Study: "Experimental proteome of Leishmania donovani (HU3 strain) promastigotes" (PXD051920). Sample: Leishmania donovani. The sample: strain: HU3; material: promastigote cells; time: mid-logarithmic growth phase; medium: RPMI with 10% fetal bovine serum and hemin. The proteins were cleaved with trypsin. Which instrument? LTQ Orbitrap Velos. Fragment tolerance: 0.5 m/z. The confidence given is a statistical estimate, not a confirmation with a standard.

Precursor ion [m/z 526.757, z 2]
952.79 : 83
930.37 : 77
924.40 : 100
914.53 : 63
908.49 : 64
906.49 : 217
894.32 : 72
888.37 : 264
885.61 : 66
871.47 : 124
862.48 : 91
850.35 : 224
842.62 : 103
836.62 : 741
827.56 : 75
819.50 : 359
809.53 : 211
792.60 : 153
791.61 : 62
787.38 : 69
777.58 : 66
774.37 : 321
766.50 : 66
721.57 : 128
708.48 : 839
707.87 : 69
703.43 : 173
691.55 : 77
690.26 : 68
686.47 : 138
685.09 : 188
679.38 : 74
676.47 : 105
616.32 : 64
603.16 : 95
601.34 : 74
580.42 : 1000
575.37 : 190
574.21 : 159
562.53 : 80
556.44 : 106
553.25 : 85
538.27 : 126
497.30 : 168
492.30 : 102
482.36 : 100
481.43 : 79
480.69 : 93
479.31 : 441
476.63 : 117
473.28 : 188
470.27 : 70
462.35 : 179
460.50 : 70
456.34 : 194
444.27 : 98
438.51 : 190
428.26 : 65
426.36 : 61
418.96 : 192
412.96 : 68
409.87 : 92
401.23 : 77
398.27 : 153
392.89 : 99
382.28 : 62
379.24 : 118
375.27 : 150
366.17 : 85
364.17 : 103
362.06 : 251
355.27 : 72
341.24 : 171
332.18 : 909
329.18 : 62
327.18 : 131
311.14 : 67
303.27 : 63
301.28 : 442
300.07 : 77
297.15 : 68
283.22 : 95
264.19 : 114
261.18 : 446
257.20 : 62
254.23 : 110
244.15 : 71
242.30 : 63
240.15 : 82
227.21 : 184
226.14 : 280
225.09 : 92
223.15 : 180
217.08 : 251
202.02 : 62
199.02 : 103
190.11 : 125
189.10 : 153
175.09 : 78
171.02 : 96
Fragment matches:
261.18 y2
332.18 y3
479.31 y4
240.15 y4 2+
580.42 y5
708.48 y6
836.62 y7
418.96 y7 2+
217.08 b2
473.28 b4
906.49 b8
244.15 y2-NH3
462.35 y4-NH3
819.50 y7-NH3
327.18 b3-H2O
703.43 b6-H2O
774.37 b7-H2O
888.37 b8-H2O
189.10 a2
Assignment: TDQQTFANK
Assignment confidence: confident
Monoisotopic mass: 1051.4934 Da
Bonds covered: 7 of 8
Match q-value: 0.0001